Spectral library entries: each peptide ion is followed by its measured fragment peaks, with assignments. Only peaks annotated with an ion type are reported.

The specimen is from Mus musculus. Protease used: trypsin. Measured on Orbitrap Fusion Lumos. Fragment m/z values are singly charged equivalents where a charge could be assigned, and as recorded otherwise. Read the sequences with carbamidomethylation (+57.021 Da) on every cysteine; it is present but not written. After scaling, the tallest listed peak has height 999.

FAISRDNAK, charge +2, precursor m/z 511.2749
• 120.08 <100> [F immonium]
• 129.10 <65> [y1-H2O]
• 130.09 <30> [y1-NH3]
• 147.11 <61> [y1]
• 191.12 <72> [a2]
• 201.12 <15> [y2-NH3]
• 218.15 <22> [y2]
• 219.11 <69> [b2]
• 332.19 <27> [b3]
• 447.22 <17> [y4]
• 472.25 <16> [int. ISRD]
• 673.33 <24> [b6-NH3]
• 690.36 <145> [b6]
• 786.42 <17> [y7-NH3]
• 803.44 <182> [y7]
• 847.44 <37> [a8]
• 874.48 <120> [y8]
• 875.45 <58> [b8]
• 1021.54 <999> [prec]
Certainty: very strong, 99%

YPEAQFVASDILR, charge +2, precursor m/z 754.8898
• 136.08 <296> [Y immonium]
• 175.12 <192> [y1]
• 227.10 <311> [int. PE]
• 233.13 <200> [a2]
• 261.12 <259> [b2]
• 298.14 <340> [int. PEA]
• 390.16 <358> [b3]
• 401.28 <172> [y3]
• 426.20 <190> [int. PEAQ]
• 461.20 <195> [b4]
• 603.35 <231> [y5]
• 674.38 <496> [y6]
• 773.45 <504> [y7]
• 920.52 <876> [y8]
• 1048.57 <805> [y9]
• 1119.62 <563> [y10]
• 1248.65 <610> [y11]
• 1345.72 <999> [y12]
Certainty: very strong, 99%